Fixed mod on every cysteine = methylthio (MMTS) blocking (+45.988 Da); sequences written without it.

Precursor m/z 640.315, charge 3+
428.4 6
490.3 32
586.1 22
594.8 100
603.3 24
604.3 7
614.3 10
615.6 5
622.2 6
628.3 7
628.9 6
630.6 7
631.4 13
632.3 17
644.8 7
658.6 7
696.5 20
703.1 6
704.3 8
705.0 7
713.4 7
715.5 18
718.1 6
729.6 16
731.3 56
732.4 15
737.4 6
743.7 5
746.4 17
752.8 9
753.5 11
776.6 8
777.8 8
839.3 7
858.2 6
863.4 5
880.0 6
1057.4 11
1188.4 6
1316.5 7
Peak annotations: 490.3 [y5] | 603.3 [y6] | 718.1 [y13^2] | 746.4 [y14^2] | 839.3 [y16^2] | 632.3 [b7] | 1057.4 [b11] | 1316.5 [b13] | 715.5 [b14^2] | 737.4 [y14-H2O^2] | 880.0 [y17-H2O^2] | 614.3 [b7-H2O] | 594.8 [y11^2 or b12^2] | 731.3 [y7 or b8]
Proposed peptide: AAVDAGFVPNDMQIGQTGK 99%
Mods: none; Molecular formula: C82H131N23O28S; Calculated mass: 1917.9255 Da; Bonds covered: 7 of 18; Source protein: Electron transfer flavoprotein subunit alpha (BEMITA_LOCUS13043, A0A9P0AMY5); Residues: 255-273; Measured neutral mass: 1917.923 Da; Order not shown by the fragments: A1-V3, D4-A5, V8-D11, M12-Q13, G15-K19

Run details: The material is from Bemisia tabaci. Sample conditions: material: whole adult insects; medium: cotton seedlings. Peptides were produced with trypsin as the protease. Measured on LTQ Orbitrap Velos. Fragments were measured at unit resolution, so match them within 0.5 m/z.